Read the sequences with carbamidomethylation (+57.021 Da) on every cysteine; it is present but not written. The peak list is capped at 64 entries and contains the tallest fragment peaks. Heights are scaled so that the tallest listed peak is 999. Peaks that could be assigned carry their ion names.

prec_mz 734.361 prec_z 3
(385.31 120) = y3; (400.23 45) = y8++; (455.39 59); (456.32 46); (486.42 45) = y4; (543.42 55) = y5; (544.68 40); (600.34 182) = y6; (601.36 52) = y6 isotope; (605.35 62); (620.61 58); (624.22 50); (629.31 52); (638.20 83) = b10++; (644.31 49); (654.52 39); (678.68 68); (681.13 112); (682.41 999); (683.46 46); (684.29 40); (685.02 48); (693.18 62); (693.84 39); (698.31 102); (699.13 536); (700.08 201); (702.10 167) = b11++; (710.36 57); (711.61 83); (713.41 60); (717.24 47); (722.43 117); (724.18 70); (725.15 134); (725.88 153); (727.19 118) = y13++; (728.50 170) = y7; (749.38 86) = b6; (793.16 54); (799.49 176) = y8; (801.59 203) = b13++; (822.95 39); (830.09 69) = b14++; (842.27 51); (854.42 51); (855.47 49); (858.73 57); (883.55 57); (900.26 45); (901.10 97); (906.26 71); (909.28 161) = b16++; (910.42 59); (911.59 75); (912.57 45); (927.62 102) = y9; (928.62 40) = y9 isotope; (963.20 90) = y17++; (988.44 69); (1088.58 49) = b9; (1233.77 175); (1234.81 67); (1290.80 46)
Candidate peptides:
- YLNKDDPNQWQAQGGTPLR (confidence 99%)
Modified residues: none
Theoretical neutral mass: 2200.0661 Da
Bonds covered: 10 of 18
Observed mass: 2200.061 Da

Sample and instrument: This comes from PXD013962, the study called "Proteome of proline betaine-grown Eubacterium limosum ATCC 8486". This one is from Eubacterium limosum. The study asks which enzymes let the human gut acetogen Eubacterium limosum demethylate proline betaine to N-methyl proline. Cells grown on defined medium with proline betaine were profiled by proteomics, and the proteomes were compared with lactate-grown cells to find the proline betaine:tetrahydrofolate methyltransferase system. The protease used was trypsin. Acquisition instrument: Orbitrap Fusion. Fragment tolerance: 0.5 m/z.